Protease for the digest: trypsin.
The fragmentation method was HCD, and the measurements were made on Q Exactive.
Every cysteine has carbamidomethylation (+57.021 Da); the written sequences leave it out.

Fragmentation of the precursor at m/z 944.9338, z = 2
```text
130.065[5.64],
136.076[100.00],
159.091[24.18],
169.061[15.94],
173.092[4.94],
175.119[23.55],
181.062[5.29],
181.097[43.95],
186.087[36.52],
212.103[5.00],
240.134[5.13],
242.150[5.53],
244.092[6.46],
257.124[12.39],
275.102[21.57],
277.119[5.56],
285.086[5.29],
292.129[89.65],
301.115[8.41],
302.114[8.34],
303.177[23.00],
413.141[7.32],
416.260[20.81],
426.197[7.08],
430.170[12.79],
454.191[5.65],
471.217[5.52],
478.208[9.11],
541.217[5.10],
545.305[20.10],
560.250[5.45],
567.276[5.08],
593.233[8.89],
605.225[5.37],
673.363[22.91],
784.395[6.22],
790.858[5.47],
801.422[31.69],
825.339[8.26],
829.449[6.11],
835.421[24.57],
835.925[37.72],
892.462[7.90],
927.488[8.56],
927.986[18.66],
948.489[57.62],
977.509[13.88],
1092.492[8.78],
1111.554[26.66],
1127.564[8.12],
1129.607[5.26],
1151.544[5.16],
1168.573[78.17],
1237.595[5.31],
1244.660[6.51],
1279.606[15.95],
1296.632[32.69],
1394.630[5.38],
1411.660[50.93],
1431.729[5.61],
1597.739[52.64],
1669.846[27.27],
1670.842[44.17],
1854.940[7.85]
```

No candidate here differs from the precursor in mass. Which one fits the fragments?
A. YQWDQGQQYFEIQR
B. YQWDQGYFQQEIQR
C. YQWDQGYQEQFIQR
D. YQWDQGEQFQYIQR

Option B, YQWDQGYFQQEIQR.

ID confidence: very high
Ion assignments: 136.076 = immonium Y, 159.091 = immonium W, 175.119 = y1, 186.087 = int. QG, 242.150 = int. IQ, 244.092 = int. DQ, 257.124 = int. QQ, 275.102 = b2-NH3, 292.129 = b2, 301.115 = int. DQG, 302.114 = int. WD, 303.177 = y2, 416.260 = y3, 430.170 = int. QWD, 478.208 = b3, 545.305 = y4, 593.233 = b4, 673.363 = y5, 784.395 = y6-NH3, 790.858 = y12-NH3^2, 801.422 = y6, 948.489 = y7, 1111.554 = y8, 1151.544 = y9-NH3, 1168.573 = y9, 1279.606 = y10-NH3, 1296.632 = y10, 1394.630 = y11-NH3, 1411.660 = y11, 1597.739 = y12